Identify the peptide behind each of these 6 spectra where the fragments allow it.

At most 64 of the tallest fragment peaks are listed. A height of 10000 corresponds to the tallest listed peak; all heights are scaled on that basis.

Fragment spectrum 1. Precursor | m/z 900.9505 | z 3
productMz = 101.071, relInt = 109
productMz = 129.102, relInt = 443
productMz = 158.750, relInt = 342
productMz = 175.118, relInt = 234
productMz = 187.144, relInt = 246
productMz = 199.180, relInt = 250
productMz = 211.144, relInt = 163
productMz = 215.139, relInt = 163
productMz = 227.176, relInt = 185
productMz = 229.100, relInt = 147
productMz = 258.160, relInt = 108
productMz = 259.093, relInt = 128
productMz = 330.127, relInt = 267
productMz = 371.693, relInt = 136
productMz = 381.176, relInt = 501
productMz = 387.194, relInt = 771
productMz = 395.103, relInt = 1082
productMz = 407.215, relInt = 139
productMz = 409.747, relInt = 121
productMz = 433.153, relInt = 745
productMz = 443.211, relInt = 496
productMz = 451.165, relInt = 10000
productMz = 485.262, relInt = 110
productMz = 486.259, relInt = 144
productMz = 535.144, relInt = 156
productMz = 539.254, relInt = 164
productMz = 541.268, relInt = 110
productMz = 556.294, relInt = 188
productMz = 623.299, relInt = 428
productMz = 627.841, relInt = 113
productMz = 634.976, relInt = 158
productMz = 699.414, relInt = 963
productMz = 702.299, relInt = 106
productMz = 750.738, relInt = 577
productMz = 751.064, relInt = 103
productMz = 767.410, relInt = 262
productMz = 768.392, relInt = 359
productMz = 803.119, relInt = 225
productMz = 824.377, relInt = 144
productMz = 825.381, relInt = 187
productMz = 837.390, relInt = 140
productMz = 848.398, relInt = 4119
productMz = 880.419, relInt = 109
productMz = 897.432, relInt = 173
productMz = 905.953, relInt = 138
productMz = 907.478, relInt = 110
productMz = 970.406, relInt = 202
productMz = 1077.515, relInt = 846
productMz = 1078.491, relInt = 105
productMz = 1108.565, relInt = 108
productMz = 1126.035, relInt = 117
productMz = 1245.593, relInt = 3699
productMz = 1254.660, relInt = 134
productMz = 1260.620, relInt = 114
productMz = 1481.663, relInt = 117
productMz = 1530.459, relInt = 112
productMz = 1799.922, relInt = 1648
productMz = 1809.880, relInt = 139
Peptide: unknown

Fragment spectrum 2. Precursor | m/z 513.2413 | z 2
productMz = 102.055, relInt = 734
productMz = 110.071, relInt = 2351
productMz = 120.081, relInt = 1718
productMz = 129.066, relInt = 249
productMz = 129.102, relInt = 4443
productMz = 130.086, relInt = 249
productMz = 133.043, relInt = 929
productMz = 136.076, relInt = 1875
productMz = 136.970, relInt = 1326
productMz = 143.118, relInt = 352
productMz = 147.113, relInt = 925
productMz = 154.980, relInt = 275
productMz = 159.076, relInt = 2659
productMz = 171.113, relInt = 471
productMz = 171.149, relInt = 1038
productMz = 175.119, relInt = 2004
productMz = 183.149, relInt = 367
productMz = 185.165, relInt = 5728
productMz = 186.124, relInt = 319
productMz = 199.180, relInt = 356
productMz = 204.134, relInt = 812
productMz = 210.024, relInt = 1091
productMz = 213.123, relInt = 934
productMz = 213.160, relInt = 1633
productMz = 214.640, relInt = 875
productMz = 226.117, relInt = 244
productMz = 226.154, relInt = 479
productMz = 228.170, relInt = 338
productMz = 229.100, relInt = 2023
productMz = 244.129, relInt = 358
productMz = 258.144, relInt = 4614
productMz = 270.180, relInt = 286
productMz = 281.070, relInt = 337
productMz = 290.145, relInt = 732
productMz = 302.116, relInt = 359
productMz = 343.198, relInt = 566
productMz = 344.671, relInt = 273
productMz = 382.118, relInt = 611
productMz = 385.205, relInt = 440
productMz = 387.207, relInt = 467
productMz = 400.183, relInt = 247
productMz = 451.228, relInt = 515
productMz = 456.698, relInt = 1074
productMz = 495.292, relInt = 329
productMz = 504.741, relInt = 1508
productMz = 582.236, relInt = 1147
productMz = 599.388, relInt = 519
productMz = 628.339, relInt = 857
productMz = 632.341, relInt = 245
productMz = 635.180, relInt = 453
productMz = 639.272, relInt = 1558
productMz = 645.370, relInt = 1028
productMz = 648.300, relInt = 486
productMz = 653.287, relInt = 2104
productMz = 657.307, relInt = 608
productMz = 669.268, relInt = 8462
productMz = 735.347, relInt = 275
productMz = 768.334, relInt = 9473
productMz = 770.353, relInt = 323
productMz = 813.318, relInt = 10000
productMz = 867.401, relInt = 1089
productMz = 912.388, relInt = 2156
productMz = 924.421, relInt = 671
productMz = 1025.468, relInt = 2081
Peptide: LVC[Carbamidomethyl]SDFER
Estimated confidence: likely
What each peak is:
102.055 E immonium
120.081 F immonium
133.043 C(cam) immonium
175.119 y1
185.165 a2
213.160 b2
451.228 y3
456.698 y7 2+
653.287 y5
813.318 y6
912.388 y7
1025.468 prec

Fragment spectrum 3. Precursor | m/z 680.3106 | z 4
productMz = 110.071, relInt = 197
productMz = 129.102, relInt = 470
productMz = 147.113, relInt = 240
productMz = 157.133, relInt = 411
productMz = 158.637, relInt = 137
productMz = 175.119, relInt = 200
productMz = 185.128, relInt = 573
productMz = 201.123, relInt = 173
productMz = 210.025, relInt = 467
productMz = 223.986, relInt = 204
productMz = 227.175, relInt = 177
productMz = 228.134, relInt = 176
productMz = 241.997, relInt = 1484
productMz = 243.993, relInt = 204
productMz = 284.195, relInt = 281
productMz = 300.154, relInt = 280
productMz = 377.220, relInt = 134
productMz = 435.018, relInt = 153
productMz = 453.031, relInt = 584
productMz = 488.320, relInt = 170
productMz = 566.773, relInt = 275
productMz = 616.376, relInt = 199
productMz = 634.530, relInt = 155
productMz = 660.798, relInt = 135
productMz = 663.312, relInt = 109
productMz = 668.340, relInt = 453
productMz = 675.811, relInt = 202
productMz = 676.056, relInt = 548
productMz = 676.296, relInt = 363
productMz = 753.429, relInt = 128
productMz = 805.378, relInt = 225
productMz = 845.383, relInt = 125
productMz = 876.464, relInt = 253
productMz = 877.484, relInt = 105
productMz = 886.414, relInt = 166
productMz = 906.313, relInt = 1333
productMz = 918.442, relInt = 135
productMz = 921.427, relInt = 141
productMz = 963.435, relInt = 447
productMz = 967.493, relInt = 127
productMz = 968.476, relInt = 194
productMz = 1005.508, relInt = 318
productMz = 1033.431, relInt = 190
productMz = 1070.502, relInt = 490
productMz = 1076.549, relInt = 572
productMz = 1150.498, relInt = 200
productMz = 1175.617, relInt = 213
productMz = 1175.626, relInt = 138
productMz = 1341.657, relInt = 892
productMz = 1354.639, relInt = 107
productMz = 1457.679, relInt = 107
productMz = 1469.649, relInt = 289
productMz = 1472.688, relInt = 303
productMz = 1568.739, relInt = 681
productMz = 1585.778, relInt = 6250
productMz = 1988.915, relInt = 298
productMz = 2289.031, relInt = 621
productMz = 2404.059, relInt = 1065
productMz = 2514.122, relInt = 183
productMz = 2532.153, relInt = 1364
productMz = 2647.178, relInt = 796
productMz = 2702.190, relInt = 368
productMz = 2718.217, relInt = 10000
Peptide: unidentified

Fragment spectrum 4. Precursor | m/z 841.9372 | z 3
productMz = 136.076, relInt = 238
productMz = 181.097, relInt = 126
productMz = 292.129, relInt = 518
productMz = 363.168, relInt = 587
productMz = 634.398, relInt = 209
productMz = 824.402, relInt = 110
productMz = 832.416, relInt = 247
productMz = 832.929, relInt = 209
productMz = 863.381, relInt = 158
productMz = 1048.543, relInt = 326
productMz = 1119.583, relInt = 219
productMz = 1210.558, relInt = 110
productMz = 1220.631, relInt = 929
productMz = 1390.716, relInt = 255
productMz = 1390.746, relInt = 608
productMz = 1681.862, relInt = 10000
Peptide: no confident match

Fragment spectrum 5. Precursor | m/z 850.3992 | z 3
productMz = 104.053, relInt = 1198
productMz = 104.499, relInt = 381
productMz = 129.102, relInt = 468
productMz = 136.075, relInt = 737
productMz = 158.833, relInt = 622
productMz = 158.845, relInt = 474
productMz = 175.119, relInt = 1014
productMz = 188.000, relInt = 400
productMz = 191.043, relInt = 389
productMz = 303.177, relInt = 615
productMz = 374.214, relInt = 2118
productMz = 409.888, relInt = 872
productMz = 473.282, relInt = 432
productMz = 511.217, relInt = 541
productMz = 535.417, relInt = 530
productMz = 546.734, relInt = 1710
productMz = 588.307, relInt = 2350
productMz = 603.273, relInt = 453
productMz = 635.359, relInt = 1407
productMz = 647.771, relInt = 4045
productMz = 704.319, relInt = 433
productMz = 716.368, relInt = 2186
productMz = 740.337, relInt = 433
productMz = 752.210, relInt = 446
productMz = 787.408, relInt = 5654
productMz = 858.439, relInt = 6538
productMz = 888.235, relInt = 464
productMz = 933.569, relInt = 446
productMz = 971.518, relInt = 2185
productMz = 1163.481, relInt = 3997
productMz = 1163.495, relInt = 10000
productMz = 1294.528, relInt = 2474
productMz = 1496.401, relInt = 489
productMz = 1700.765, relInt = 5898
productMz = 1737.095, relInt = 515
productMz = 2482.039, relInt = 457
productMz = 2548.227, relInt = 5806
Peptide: unassigned

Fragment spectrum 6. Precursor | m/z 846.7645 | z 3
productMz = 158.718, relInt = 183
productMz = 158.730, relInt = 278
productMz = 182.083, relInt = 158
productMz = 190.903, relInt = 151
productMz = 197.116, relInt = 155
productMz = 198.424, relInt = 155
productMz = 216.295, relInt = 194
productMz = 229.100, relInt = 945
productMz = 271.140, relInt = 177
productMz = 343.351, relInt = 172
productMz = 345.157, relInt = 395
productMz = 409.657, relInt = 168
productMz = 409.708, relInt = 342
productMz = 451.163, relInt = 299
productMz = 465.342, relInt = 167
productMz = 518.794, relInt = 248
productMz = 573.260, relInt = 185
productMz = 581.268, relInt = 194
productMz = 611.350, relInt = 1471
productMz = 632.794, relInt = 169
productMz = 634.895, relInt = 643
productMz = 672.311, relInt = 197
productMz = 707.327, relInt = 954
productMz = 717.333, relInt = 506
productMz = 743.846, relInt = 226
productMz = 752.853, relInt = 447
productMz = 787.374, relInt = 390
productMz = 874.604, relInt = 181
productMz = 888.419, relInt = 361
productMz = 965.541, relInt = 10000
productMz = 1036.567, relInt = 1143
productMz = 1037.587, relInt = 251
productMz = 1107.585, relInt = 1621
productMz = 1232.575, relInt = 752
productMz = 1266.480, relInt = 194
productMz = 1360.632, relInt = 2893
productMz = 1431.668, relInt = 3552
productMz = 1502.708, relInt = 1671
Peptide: none found

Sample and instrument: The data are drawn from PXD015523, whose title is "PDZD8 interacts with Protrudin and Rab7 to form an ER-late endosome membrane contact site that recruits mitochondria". Species: Homo sapiens. Proteolysis: trypsin. Instrument for these spectra: Q Exactive Plus. The peak lists were processed by MaxQuant, which moves fragments of known charge to their 1+ m/z.